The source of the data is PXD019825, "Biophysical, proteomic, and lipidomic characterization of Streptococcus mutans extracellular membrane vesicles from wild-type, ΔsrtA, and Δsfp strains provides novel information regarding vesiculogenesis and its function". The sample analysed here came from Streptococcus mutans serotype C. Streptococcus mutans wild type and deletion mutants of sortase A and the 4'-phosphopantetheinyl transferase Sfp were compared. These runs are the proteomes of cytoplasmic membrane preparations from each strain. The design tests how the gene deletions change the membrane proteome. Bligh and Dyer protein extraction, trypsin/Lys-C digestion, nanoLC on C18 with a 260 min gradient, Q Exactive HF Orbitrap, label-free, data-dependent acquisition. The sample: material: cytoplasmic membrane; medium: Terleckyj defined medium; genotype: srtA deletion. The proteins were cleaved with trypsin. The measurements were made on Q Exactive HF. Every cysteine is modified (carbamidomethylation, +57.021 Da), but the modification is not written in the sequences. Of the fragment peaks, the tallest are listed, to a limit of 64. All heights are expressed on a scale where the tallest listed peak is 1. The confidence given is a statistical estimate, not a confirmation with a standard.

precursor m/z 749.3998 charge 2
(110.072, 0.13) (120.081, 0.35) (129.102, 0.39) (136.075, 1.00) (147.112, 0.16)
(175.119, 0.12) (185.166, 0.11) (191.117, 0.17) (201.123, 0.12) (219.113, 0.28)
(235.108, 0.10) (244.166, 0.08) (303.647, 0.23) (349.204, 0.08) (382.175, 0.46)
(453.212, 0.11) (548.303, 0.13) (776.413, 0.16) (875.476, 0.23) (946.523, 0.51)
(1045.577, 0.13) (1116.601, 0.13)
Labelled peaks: 147.112 = y1 | 349.204 = y3 | 548.303 = y5 | 776.413 = y7 | 875.476 = y8 | 946.523 = y9 | 1045.577 = y10 | 219.113 = b2 | 382.175 = b3 | 453.212 = b4 | 129.102 = y1-H2O | 191.117 = a2 | 235.108 = int(YA) | 120.081 = immonium F | 136.075 = immonium Y
Peptide matches:
#1 AFYAVAVDLAQTTK: 99%
Mods: none; Molecular formula: C69H108N16O21; Monoisotopic mass: 1496.7875 Da; Error: -1.6 ppm; Matched intensity: 82%; From protein: DUF4947 domain-containing protein (IGS65_007105, A0AAX1K200); Organism: Streptococcus mutans